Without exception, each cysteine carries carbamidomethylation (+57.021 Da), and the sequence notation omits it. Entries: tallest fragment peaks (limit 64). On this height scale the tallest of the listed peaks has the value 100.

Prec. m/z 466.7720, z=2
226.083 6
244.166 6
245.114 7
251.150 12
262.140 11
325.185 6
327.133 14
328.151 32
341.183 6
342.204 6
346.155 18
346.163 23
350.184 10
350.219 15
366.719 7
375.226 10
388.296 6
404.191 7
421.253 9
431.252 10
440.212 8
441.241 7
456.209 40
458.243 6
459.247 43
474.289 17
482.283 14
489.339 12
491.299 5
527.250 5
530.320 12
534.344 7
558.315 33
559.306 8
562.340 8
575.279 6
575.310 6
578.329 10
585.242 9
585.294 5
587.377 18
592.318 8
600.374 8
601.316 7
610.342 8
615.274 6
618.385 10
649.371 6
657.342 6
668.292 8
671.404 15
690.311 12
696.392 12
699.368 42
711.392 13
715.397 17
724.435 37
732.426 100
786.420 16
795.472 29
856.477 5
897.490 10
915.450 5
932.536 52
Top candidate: HAHIVLDK [0.99]
Modified residues: none
Formula: C42H69N13O11
Calculated monoisotopic mass: 931.5240 Da
Observed mass: 931.529 Da
Residues the ladder does not order: none
Fragment annotation: {"y2": 262.140, "y3": 375.226, "y4": 474.289, "y5": 587.377, "y6": 724.435, "y7": 795.472, "b3": 346.163, "b4": 459.247, "b5": 558.315, "b6": 671.404, "b7": 786.420, "y2-NH3": 245.114, "b3-H2O": 328.151, "a4": 431.252, "a5": 530.320, "prec": 932.536, "int(HIV)": 350.219, "int(AHIV)": 421.253}

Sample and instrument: The specimen is from Adineta vaga. Sample conditions: material: whole animal soluble protein extract. Proteolysis was carried out with trypsin. Note that the instrument was timsTOF Pro.